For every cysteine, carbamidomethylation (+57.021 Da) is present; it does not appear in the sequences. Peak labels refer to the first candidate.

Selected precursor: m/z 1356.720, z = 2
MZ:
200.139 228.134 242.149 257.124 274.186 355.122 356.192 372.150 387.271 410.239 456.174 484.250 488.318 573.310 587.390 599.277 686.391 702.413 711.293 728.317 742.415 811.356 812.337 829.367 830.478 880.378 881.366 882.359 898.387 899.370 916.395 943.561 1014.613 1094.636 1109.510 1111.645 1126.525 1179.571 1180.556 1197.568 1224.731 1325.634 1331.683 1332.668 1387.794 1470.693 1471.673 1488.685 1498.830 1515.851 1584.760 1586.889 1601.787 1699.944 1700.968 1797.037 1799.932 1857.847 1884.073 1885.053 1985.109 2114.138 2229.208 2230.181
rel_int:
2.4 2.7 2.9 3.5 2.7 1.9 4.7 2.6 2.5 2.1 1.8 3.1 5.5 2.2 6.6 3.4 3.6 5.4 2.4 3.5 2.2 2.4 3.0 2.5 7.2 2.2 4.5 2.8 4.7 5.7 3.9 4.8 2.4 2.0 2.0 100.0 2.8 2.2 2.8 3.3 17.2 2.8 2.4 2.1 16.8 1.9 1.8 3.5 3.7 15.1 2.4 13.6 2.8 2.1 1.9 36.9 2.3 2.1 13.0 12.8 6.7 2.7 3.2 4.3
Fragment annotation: 200.14 (a2); 228.13 (b2); 242.15 (int(LQ)); 257.12 (int(QQ)); 274.19 (y2); 356.19 (b3); 372.15 (int(QQD)); 387.27 (y3); 410.24 (int(PLAQ)); 484.25 (b4); 488.32 (y4); 587.39 (y5); 599.28 (b5); 686.39 (int(PLAQYI)); 702.41 (y6); 711.29 (b6-17); 728.32 (b6); 811.36 (b7-18); 812.34 (b7-17); 829.37 (b7); 830.48 (y7); 898.39 (b8-18); 899.37 (b8-17); 916.40 (b8); 943.56 (y8); 1109.51 (b10-17); 1111.65 (y10); 1126.53 (b10); 1179.57 (b11-18); 1180.56 (b11-17); 1197.57 (b11); 1224.73 (y11); 1325.63 (b12); 1387.79 (y12); 1470.69 (b13-18); 1471.67 (b13-17); 1488.69 (b13); 1498.83 (y13-17); 1515.85 (y13); 1584.76 (b14-17); 1586.89 (y14); 1601.79 (b14); 1797.04 (y16); 1884.07 (y17); 1985.11 (y18); 2114.14 (y19)
Interpretation: NLQQDETSPLAQYIPALQDVTLVR
Est. probability: 99%
Other contenders: n/a
Mods: none
Formula: C119H194N32O40
Explained intensity: 86%
Backbone bonds with an ion: 19 of 23
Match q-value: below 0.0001
Protein match: Eukaryotic translation initiation factor 3 subunit A (100116055, A0A7M7GFH7)
Protein positions: 415-438
Neutral mass: 2711.425 Da
Order taken from the database: N1-L2, P9-L10, P15-A16, V23-R24

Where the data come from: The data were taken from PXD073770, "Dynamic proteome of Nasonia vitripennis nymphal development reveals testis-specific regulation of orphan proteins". Biological source: Nasonia vitripennis. Digestion: trypsin. MS used: Q Exactive HF.